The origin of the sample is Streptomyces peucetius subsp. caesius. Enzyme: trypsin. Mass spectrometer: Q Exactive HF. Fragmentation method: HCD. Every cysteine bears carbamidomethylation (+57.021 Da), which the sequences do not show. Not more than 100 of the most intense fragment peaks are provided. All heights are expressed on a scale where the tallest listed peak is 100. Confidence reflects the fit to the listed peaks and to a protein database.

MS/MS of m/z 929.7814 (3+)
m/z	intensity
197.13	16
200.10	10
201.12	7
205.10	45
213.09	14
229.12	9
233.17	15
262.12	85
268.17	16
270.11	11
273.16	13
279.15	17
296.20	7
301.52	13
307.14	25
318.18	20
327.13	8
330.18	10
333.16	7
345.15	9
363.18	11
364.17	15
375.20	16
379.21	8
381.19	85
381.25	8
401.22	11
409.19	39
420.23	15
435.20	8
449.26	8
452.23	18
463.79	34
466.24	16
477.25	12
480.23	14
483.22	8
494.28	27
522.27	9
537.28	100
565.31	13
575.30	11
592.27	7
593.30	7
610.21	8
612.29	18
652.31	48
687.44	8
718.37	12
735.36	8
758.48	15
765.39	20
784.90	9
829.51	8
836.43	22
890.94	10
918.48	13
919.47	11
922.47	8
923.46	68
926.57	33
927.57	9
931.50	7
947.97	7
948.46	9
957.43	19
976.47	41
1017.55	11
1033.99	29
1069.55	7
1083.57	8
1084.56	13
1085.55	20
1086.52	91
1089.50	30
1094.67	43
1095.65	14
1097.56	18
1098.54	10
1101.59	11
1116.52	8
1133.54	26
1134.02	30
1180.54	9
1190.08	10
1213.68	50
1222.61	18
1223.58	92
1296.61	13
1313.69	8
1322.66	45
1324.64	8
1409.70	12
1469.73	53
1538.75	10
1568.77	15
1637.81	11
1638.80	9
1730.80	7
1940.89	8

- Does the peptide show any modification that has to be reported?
  Yes, the peptide has deamidation on N22.

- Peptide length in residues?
  It contains 27 residues.

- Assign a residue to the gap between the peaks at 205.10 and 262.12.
  A residue mass of 57.02, that of glycine (G), matches the observed gap of 57.02.

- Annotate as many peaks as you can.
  [(379.21, "y3+ +GFR"), (466.24, "y4+ +S"), (537.28, "y5+ +A"), (652.31, "y6+ +N(deam)"), (765.39, "y7+ +I"), (836.43, "y8+ +A"), (923.46, "y9+ +S"), (1086.52, "y10+ +Y"), (1223.58, "y11+ +H"), (612.29, "y11++"), (1322.66, "y12+ +V"), (1469.73, "y13+ +F"), (735.36, "y13++"), (1568.77, "y14+ +V"), (784.90, "y14++"), (890.94, "y16++ +PD"), (947.97, "y18++ +GG"), (1033.99, "y20++ +DG"), (1133.54, "y22++ +AQ"), (1190.08, "y23++ +I"), (205.10, "b2+ +GF"), (262.12, "b3+ +G"), (409.19, "b4+ +F"), (522.27, "b5+ +I"), (593.30, "b6+ +A"), (976.47, "b19++"), (1089.50, "y21-NH3++"), (575.30, "b6-H2O+"), (381.19, "a4+"), (494.28, "a5+"), (565.31, "a6+"), (200.10, "AQ internal"), (201.12, "IN(deam)-CO internal"), (213.09, "PD internal"), (229.12, "IN(deam) internal"), (270.11, "GPD internal"), (318.18, "GFI internal"), (327.13, "GGPD internal")]

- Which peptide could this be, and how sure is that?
  GFGFIAQDGGGPDVFVHYSAIN(deam)ASGFR, 99%

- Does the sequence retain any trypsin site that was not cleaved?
  No missed cleavages.

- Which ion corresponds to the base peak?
  What appears at m/z 537.28 is y5+, namely the last 5 residues (ASGFR), charge 1+.

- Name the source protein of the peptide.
  Cold-shock protein (OGH68_21120, A0ABY6ICN0), residues 14 to 40.